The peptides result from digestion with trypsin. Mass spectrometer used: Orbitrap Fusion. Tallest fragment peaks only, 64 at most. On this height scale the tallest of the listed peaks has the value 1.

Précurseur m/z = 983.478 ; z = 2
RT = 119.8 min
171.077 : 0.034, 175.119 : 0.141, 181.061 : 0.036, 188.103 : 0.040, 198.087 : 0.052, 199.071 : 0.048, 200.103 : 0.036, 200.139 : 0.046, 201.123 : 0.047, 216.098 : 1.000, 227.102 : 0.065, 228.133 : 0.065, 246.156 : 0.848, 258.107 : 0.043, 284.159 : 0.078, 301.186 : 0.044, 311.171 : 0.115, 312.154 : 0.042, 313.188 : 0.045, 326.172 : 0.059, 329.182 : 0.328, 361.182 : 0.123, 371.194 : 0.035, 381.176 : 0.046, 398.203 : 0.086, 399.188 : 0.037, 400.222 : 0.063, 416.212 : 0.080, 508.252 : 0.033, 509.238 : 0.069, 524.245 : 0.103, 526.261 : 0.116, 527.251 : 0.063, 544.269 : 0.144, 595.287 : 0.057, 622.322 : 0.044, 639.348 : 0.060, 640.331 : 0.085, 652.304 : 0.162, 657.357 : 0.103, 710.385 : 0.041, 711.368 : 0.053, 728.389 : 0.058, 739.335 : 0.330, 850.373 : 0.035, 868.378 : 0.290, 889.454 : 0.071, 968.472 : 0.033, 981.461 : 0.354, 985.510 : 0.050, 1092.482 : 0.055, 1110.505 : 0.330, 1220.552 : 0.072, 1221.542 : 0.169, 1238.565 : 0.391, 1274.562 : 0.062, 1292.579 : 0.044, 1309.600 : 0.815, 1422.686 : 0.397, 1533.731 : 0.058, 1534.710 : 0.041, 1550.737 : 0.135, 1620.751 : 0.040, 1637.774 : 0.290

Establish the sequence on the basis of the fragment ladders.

Given a precursor m/z of 983.478 and a charge of 2+, the neutral mass equals 1964.941 Da.

y-ion ladder, read starting at the C-terminus, from H2O plus a proton (19.018):
y1 175.119: +156.101 = R
y2 246.156: +71.037 = A
y3 361.182: +115.026 = D
y4 524.245: +163.063 = Y
y5 595.287: +71.042 = A
y6 652.304: +57.017 = G
y7 739.335: +87.031 = S
y8 868.378: +129.043 = E
y9 981.461: +113.083 = L/I
y10 1110.505: +129.044 = E
y11 1238.565: +128.060 = Q
y12 1309.600: +71.035 = A
y13 1422.686: +113.086 = L/I
y14 1550.737: +128.051 = Q
y15 1637.774: +87.037 = S
Gap between the last y ion and the whole peptide (MH+): 328.17 = a gap that this step does not resolve

b series from the N-terminal end, starting value H+ (1.007):
b2 216.098: +215.091 = perhaps N + T, or Q + S (order unknown)
b3 329.182: +113.084 = L/I
b4 416.212: +87.030 = S
b5 544.269: +128.057 = Q
b6 657.357: +113.088 = L/I
b7 728.389: +71.032 = A

These singly charged ions give only part of the sequence: [215.091]LSQLAQELESGAYDAR. I and L are not distinguished.

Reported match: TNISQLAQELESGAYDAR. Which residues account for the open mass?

215.091 Da is TN, whose residues add up to 215.091.
The peptide's calculated mass is 1964.944 Da.

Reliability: very high, 99%
Ions assigned: b2 at 216.098, y2 at 246.156, y12 at 1309.600, y13 at 1422.686, y11 at 1238.565, y9 at 981.461, y7 at 739.335, y10 at 1110.505, b3 at 329.182, y8 at 868.378, y15 at 1637.774, y11-NH3 at 1221.542, y6 at 652.304, b5 at 544.269, y1 at 175.119, y14 at 1550.737, y3 at 361.182, b5-H2O at 526.261, b3-H2O at 311.171, y4 at 524.245, b6 at 657.357, b4-H2O at 398.203, b6-NH3 at 640.331, b4 at 416.212, y11-H2O at 1220.552, internal NI at 228.133, b5-NH3 at 527.251, b6-H2O at 639.348, b7 at 728.389, y5 at 595.287, b7-NH3 at 711.368, b2-H2O at 198.087, b2-NH3 at 199.071, internal IS at 201.123, internal NI-CO at 200.139, internal QLA at 313.188, y12-NH3 at 1292.579, a3 at 301.186, internal QE at 258.107, b3-NH3 at 312.154, b7-H2O at 710.385, a2 at 188.103, y15-NH3 at 1620.751, b4-NH3 at 399.188, internal AQ at 200.103, internal QEL at 371.194, y8-H2O at 850.373, b9-NH3 at 968.472